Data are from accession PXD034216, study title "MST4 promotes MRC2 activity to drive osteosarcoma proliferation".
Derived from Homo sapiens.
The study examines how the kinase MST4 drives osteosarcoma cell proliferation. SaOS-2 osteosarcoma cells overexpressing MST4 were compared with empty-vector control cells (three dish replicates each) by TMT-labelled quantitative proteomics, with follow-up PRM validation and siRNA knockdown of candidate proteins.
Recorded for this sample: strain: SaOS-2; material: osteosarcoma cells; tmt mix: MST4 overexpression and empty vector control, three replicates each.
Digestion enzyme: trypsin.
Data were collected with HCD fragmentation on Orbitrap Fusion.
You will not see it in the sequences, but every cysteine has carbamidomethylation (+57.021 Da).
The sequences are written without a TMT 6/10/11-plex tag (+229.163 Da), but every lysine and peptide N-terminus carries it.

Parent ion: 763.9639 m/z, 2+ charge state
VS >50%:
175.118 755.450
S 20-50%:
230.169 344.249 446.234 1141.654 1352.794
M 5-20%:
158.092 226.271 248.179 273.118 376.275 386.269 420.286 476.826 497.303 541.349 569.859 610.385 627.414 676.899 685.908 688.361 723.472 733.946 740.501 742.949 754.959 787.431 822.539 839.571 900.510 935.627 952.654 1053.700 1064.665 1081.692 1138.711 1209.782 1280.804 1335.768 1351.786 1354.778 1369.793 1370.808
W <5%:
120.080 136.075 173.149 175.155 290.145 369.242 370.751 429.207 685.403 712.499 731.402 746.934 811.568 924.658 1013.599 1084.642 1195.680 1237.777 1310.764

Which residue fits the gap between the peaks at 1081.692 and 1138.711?
The residue mass of glycine (G) is 57.021, which matches the gap of 57.019.

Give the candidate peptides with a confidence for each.
RGALIVLEGVDR (confident)

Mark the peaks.
y1-NH3: 158.092
y1: 175.118
tag ion: 230.169
y2-NH3: 273.118
y2: 290.145
b1: 386.269
b6++: 420.286
y4-NH3: 429.207
y4: 446.234
b7++: 476.826
b3-NH3: 497.303
b8++: 541.349
b9++: 569.859
b4-NH3: 610.385
b4: 627.414
b11++: 676.899
y6: 688.361
a5: 712.499
b5-NH3: 723.472
b5: 740.501
p-H2O++: 754.959
p-NH3++: 755.450
y7: 787.431
a6: 811.568
b6-NH3: 822.539
b6: 839.571
y8: 900.510
a7: 924.658
b7-NH3: 935.627
b7: 952.654
y9: 1013.599
a8: 1053.700
b8-NH3: 1064.665
b8: 1081.692
y10: 1084.642
b9: 1138.711
y11: 1141.654
a10: 1209.782
b10: 1237.777
b11-NH3: 1335.768
b11: 1352.794

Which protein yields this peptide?
Thymidylate kinase (DTYMK, P23919), residues 5 to 16.

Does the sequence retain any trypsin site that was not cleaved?
Missed cleavage count: 1; located after R1.

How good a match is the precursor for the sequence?
The expected m/z is 763.9644, making the error -0.7 ppm.